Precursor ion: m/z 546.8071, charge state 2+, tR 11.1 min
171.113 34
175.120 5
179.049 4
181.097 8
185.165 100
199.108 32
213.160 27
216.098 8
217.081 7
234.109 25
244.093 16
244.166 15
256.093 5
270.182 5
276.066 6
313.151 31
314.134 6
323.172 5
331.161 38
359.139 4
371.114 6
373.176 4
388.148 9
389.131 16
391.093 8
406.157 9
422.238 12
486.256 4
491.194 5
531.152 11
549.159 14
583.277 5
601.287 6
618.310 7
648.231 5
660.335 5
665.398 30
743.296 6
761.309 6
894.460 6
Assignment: TPTQPPQVPK
Assignment confidence: 90%
Modified residues: none; Monoisotopic mass: 1091.5975 Da; Neutral mass: 1091.600 Da
Ions assigned:
171.113  a2
199.108  b2
665.398  y6
244.166  y2
422.238  internal PPQV
181.097  b2-H2O
323.172  internal QPP
Probably co-isolated: LVGTDDC[+57.0215]PTN, charge 2, m/z 546.24; its peaks: b2 213.160, y2 234.109, b3 270.182, y3 331.161, b5 486.256, y4 491.194, b6 601.287, b7 761.309

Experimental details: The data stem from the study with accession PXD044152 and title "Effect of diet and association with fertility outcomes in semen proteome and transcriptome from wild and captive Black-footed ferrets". Source species: Mustela nigripes. Experimental condition: material: semen (pooled by diet group); method: C18 nanoLC 60 min, Orbitrap Exploris 480, data-dependent acquisition. Protease for the digest: trypsin.